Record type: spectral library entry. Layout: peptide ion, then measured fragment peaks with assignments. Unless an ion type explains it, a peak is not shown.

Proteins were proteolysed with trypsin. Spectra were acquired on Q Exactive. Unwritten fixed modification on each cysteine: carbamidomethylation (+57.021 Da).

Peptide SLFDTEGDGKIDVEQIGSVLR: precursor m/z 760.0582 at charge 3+
158.093;2[y1-NH3] 173.129;100[a2] 175.119;18[y1] 186.124;8[GK internal] 187.071;1[EG internal]
187.108;2[SV internal] 199.071;1[DT-H2O internal] 201.123;45[b2] 203.103;2[TE-CO internal] 213.160;1[VL internal]
217.082;4[DT internal] 229.119;5[ID internal] 231.098;1[TE internal] 235.108;6[FD-CO internal] 240.098;2[EQ-H2O internal]
258.109;4[EQ internal] 263.103;13[FD internal] 271.177;2[y2-NH3] 288.203;4[y2] 346.140;4[FDT-H2O internal]
348.192;2[b3] 364.150;6[FDT internal] 387.271;4[y3] 414.235;2[DGKI internal] 463.220;2[b4]
474.303;6[y4] 493.193;2[FDTE internal] 531.325;54[y5] 564.265;2[b5] 644.409;20[y6]
675.299;1[b6-H2O] 772.468;14[y7] 901.510;15[y8] 1000.579;9[y9] 1039.523;2[y19^2]
1098.577;1[y10-NH3] 1115.606;23[y10] 1228.690;19[y11] 1413.804;1[y13] 1506.698;1[b14]
Match confidence: 99%

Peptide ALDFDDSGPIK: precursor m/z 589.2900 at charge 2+
84.081;9[imm K-NH3] 86.097;100[imm L/I] 88.040;2[imm D] 120.081;19[imm F] 129.102;15[y1-H2O]
130.087;9[y1-NH3] 147.113;15[y1] 157.134;92[a2] 185.129;31[b2] 201.123;3[LD-CO internal]
229.118;4[LD internal] 235.108;10[DF-CO internal] 260.196;2[y2] 263.103;3[DF internal] 300.156;13[b3]
357.250;5[y3] 501.303;11[y5] 616.329;11[y6] 731.357;10[y7] 878.426;16[y8]
993.453;34[y9]
Match confidence: 99%